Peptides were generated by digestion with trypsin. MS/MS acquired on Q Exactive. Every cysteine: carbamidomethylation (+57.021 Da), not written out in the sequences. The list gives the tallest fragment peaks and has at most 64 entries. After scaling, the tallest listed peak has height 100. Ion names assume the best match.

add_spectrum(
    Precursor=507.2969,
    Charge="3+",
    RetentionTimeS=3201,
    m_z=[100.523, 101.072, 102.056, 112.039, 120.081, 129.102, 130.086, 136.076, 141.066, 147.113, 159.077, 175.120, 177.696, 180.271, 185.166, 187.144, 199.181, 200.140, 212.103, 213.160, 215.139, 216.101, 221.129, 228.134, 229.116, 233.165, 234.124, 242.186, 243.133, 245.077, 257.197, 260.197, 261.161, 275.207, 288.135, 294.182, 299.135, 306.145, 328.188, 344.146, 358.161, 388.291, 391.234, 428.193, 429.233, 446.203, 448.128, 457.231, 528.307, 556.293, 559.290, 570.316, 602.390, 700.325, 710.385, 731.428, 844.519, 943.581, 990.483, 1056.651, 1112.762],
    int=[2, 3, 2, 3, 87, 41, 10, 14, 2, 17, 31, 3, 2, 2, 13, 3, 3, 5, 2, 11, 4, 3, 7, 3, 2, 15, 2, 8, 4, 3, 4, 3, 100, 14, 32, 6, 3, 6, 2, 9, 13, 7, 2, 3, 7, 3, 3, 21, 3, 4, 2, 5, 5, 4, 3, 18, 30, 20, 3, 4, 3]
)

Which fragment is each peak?
y(1) at 147.113, y(2) at 275.207, y(3) at 388.291, y(5) at 602.390, y(6) at 731.428, y(7) at 844.519, y(8) at 943.581, y(9) at 1056.651, b(2) at 159.077, b(3) at 216.101, y(1)-H2O at 129.102, y(1)-NH3 at 130.086, y(2)-H2O at 257.197, b(2)-H2O at 141.066, b(4)-H2O at 299.135, b(5)-H2O at 446.203, b(6)-H2O at 559.290, int(GTF-H2O) at 288.135, int(GTF) at 306.145, int(DVI) at 328.188, int(EDV) at 344.146, int(LED) at 358.161, int(VLED) at 457.231, immonium E at 102.056, immonium F at 120.081

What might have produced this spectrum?
SAGTFIVLEDVIKK, probability 99%

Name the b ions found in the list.
b2 and b3.

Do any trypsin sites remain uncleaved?
missed=1; after K13.